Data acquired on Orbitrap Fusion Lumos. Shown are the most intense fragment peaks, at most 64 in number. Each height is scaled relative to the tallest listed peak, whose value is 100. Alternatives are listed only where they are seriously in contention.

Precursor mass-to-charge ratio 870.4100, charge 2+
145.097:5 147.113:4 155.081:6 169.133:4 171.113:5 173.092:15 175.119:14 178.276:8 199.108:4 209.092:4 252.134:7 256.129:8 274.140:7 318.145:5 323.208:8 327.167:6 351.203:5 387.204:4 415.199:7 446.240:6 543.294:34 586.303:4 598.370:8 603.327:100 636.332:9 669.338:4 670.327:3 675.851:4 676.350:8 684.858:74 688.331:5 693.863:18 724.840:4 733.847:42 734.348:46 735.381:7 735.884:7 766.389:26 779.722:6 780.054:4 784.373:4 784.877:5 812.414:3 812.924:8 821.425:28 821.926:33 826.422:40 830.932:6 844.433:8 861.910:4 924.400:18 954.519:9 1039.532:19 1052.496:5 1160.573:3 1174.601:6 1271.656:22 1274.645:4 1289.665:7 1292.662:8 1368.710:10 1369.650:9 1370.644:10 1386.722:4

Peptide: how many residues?
It contains 16 residues.

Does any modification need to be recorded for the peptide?
Yes, modified as follows: phosphorylation on S11.

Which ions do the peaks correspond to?
y1 +R at 175.119 | y5 at 603.327 | y8 +PGS[Phospho] at 924.400 | y9 +K at 1052.496 | y13 2+ at 733.847 | y14 2+ +T at 784.373 | b2 +TA at 173.092 | b3 +T at 274.140 | b7 at 688.331 | y5-NH3 at 586.303 | y8-H3PO4 at 826.422 | y9-H3PO4 at 954.519 | y11-H3PO4 at 1174.601 | y12-H3PO4 at 1271.656 | y12-H3PO4 2+ at 636.332 | y13-H3PO4 at 1368.710 | y13-H3PO4 2+ at 684.858 | y13-H2O 2+ at 724.840 | y14-H3PO4 2+ at 735.381 | b2-H2O at 155.081 | b3-H2O at 256.129 | b7-H2O at 670.327 | b11-H3PO4 at 1039.532 | a2 at 145.097 | precursor-H3PO4 2+ at 821.425 | TP-CO internal at 171.113 | TP internal at 199.108 | PPG internal at 252.134 | PGY internal at 318.145 | PPGY internal at 415.199 | PGYK internal at 446.240 | PPGYK internal at 543.294 | y13 2+ iso1 at 734.348 | y14-H3PO4 2+ iso1 at 735.884 | y14 2+ iso1 at 784.877 | precursor-H3PO4 2+ iso1 at 821.926

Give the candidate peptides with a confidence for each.
TATPPGYKPGS[Phospho]PPSFR, probability 0.99

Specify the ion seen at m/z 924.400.
The m/z 924.400 peak is y8, meaning the last 8 residues (PGSPPSFR), charge 1+.

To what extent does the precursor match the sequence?
Using the theoretical m/z of 870.4113, one obtains an error of -1.5 ppm.

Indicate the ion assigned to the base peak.
The signal at m/z 603.327 is annotated y5: the last 5 residues (PPSFR), charge 1+.